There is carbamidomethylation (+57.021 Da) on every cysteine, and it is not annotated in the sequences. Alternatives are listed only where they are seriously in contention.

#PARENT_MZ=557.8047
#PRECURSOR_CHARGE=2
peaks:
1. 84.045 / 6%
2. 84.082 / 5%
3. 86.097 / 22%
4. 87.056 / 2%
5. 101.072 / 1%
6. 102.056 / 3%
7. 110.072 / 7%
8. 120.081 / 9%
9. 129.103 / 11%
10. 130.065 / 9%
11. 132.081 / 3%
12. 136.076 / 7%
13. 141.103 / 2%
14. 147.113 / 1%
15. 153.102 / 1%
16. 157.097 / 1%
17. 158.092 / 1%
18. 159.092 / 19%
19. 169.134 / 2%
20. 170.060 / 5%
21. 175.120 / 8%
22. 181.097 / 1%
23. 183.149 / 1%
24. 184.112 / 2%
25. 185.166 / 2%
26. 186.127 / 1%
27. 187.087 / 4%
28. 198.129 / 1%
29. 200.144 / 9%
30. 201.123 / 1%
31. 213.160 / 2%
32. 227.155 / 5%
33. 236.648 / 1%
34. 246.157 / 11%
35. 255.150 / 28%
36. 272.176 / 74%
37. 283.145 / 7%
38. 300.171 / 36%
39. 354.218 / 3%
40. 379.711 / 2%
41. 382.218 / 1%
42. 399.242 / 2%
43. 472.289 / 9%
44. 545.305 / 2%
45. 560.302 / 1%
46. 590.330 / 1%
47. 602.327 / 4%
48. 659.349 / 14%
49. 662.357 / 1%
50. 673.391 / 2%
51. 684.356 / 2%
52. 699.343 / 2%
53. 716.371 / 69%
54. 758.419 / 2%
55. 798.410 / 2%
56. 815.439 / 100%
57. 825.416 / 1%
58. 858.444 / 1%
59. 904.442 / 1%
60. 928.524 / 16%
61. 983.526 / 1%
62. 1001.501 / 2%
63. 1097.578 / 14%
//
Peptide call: WLVGGGGLEAR
Assignment confidence: confident, 99%
Formula: C50H79N15O14
Monoisotopic mass: 1113.5931 Da
Precursor error: +1.6 ppm
Explained intensity: 72%
Cleavages seen: 8 of 10
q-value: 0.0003
From protein: Arabinose 5-phosphate isomerase (gutQ, A0A7H8UDW0)
Residues: 254-264
Species: Enterobacter cloacae
Order taken from the database: G7-E9
Peaks accounted for:
imm E-H2O 84.045
imm L/I 86.097
imm E 102.056
internal-VG-CO 129.103
internal-VG 157.097
y1-NH3 158.092
imm W 159.092
y1 175.120
internal-LV-CO 185.166
internal-LV 213.160
y2 246.157
a2 272.176
b2 300.171
b3 399.242
y5 545.305
y6 602.327
y7 659.349
y8-NH3 699.343
y8 716.371
y9-NH3 798.410
y9 815.439
y10 928.524

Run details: The sample derives from Enterobacter cloacae. Recorded for this sample: strain: ATCC 23355; material: cell lysate; extract: streptavidin enrichment of click-labelled proteins. Peptides were generated by digestion with trypsin. Tandem mass spectra were obtained on Q Exactive Plus. These are deconvoluted peaks, so an ion of higher charge, the precursor included, can appear at its 1+ m/z.